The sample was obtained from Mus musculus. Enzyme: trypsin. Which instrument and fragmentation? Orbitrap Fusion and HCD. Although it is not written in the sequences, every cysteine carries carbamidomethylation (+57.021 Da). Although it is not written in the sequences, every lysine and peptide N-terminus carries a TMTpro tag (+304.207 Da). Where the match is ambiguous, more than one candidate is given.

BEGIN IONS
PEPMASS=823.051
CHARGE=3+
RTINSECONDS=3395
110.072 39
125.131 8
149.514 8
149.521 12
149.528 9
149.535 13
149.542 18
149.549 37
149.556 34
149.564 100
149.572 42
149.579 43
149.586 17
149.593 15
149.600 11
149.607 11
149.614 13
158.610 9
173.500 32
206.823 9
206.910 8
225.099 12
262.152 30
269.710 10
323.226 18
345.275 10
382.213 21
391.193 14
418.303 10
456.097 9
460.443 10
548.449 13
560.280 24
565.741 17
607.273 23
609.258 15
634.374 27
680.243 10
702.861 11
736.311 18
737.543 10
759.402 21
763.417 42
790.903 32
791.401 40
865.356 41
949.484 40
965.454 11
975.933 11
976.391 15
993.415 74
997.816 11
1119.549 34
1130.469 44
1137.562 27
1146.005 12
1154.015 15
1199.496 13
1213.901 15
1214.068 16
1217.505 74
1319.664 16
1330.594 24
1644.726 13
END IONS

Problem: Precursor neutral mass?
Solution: 2466.131 Da, which is the difference m/z − 1.00728 multiplied by 3.

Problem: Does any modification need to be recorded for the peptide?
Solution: No, there is none to report.

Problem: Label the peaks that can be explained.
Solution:
262.152  y2
391.193  y3
607.273  y5
736.311  y6
865.356  y7
993.415  y8
1130.469  y9
565.741  y9²⁺
1217.505  y10
609.258  y10²⁺
1330.594  y11
418.303  b1
634.374  b3
763.417  b4
949.484  b6
1137.562  b8
976.391  y8-NH3
1199.496  y10-H2O
1119.549  b8-H2O
1319.664  b10-H2O
965.454  b15-H2O²⁺
225.099  int SH
110.072  imm(H)

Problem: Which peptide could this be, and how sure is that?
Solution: LSEEADSTISHQEESEESR - 99%

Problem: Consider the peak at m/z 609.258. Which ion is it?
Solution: Identity of m/z 609.258: y10²⁺ - the last 10 residues (SHQEESEESR), charge 2+.

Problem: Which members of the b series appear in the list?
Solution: b1, b3, b4, b6 and b8.